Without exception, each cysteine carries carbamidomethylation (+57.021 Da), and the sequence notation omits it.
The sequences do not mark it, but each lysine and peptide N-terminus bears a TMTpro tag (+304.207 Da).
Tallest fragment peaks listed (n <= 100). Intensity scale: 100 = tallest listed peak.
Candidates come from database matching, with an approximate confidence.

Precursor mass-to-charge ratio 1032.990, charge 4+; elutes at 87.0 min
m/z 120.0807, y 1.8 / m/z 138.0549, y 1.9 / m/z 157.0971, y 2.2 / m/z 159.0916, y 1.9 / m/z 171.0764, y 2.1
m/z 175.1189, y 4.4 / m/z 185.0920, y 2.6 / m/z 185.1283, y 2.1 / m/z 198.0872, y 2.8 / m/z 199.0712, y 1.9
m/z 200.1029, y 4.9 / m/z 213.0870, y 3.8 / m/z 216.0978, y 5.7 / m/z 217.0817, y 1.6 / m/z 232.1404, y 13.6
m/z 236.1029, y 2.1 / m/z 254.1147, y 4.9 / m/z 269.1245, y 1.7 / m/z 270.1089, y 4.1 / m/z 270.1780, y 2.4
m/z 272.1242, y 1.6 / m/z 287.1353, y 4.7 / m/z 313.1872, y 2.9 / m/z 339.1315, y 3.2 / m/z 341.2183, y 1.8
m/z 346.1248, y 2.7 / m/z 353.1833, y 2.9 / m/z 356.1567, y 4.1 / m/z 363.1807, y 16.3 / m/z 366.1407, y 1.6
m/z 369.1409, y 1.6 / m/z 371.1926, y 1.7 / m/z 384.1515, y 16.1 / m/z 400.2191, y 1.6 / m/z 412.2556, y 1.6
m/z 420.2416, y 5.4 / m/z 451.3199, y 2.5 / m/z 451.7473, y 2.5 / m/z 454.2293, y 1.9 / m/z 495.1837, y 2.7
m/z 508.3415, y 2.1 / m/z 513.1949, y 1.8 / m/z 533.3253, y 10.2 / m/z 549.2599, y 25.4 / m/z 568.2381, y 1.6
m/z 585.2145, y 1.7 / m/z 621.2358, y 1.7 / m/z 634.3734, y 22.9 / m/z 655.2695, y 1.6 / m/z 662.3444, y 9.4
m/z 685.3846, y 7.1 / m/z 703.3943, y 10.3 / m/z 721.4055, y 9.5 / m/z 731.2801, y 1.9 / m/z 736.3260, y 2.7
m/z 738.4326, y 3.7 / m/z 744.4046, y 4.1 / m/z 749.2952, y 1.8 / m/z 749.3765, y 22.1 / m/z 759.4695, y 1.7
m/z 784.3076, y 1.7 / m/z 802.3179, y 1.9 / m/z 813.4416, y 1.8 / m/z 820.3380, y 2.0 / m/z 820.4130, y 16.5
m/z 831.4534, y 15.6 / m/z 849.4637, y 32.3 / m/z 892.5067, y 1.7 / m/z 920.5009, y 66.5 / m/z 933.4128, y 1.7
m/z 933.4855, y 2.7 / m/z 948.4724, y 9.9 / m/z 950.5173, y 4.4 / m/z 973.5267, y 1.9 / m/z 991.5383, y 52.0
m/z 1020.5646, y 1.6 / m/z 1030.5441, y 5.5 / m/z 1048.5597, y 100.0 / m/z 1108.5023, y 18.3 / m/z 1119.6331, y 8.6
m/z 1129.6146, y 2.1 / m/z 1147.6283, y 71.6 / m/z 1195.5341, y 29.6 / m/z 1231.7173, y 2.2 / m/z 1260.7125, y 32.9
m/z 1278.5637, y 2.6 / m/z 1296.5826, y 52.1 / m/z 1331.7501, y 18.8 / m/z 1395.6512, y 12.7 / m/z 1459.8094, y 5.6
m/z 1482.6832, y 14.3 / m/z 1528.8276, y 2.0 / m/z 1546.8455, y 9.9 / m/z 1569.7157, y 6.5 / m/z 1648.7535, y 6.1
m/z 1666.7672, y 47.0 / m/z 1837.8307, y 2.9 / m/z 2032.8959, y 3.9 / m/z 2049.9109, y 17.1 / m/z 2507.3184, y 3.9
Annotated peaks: internal-GV 157.10; immonium W 159.09; y1 175.12; internal-PS 185.09; internal-LA 185.13; internal-SQ-H2O 198.09; internal-SE-H2O 199.07; internal-QA 200.10; internal-PD 213.09; internal-SQ 216.10; internal-SE 217.08; y2 232.14; internal-PSS-H2O 254.11; internal-GNP 269.12; internal-PDG 270.11; internal-PSS 272.12; internal-SQA 287.14; internal-LAQ 313.19; internal-AGVL 341.22; internal-SEE 346.12; internal-GNPS 356.16; y3 363.18; internal-PSSV 371.19; internal-PDGN 384.15; internal-LAQS 400.22; internal-VLAQ 412.26; b1 420.24; b2 533.33; y4 549.26; internal-PDGNPS 568.24; b3 634.37; y5 662.34; b4-H2O 703.39; b4 721.41; y6 749.38; y7 820.41; b5-H2O 831.45; b5 849.46; a6 892.51; b6 920.50; y8 948.47; b7-H2O 973.53; b7 991.54; a8 1020.56; b8-H2O 1030.54; b8 1048.56; y9 1108.50; a9 1119.63; b9-H2O 1129.61; b9 1147.63; y10 1195.53; b10 1260.71; y11-H2O 1278.56; y11 1296.58; b11 1331.75; y12 1395.65; b12 1459.81; y13 1482.68; b13-H2O 1528.83; b13 1546.85; y14 1569.72; y15-H2O 1648.75; y15 1666.77; y17 1837.83; y19-NH3 2032.90; y19 2049.91
Leading candidate: DITSQAAGVLAQSSTSEEPDGNPSSVTSCQASLWMGR
Estimated probability: 99%
Molecular formula: C164[13C]7H275N47[15N]2O65S2
Calculated monoisotopic mass: 4127.9337 Da
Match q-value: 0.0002
Neutral mass: 4127.931 Da
Residues the ladder does not order: S14-E18, P19-D20, G21-N22

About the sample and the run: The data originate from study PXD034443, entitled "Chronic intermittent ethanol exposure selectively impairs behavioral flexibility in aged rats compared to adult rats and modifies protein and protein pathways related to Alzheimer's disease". Sample: Rattus norvegicus. Experimental condition: material: hippocampus; time: aged (70 weeks old at start); tmt mix: ethanol gavage and water gavage rats; fraction: 22. Peptides were generated by digestion with trypsin. MS instrument: Q Exactive HF.